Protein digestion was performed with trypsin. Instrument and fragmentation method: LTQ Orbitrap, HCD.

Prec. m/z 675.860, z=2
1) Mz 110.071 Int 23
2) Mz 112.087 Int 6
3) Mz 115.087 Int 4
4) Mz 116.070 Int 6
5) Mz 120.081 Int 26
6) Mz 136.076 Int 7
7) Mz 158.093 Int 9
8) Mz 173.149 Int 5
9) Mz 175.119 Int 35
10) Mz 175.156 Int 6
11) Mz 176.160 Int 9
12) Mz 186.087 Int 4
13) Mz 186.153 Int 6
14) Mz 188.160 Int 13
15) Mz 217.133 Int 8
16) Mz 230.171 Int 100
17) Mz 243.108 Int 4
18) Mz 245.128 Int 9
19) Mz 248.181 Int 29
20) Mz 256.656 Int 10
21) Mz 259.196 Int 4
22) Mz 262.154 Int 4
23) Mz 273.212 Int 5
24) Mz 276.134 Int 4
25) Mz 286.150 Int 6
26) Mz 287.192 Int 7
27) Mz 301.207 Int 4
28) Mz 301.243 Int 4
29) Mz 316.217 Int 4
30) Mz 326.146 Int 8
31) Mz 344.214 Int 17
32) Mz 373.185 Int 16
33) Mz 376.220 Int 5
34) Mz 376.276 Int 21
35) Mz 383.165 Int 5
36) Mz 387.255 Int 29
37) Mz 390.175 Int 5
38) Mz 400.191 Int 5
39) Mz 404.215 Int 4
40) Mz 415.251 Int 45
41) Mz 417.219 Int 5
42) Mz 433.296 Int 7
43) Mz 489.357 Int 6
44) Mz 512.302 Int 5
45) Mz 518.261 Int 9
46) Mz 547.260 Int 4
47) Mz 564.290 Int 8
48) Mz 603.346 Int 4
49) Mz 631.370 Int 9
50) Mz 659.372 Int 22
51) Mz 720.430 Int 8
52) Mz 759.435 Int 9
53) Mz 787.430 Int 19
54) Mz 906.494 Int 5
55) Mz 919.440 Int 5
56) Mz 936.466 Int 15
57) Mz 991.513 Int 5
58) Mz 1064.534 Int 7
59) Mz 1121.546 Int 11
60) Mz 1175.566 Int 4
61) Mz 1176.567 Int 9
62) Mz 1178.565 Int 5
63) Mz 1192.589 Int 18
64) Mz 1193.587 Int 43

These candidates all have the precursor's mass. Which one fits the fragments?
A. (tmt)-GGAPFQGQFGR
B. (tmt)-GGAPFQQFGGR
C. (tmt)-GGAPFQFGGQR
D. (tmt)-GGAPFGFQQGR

Chosen: C ((tmt)-GGAPFQFGGQR).

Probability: 0.99
Annotation: [(175.119, "y1+"), (417.219, "y4+"), (564.290, "y5+"), (936.466, "y8+"), (1064.534, "y10+"), (287.192, "b1+"), (344.214, "b2+"), (415.251, "b3+"), (512.302, "b4+"), (659.372, "b5+"), (787.430, "b6+"), (991.513, "b8+"), (158.093, "y1-NH3+"), (286.150, "y2-NH3+"), (400.191, "y4-NH3+"), (547.260, "y5-NH3+"), (919.440, "y8-NH3+"), (259.196, "a1+"), (316.217, "a2+"), (387.255, "a3+"), (759.435, "a6+"), (243.108, "internal GGQ"), (373.185, "internal PFQ"), (390.175, "internal QFGG"), (112.087, "imm R-NH3"), (120.081, "imm F"), (230.171, "intact tag")]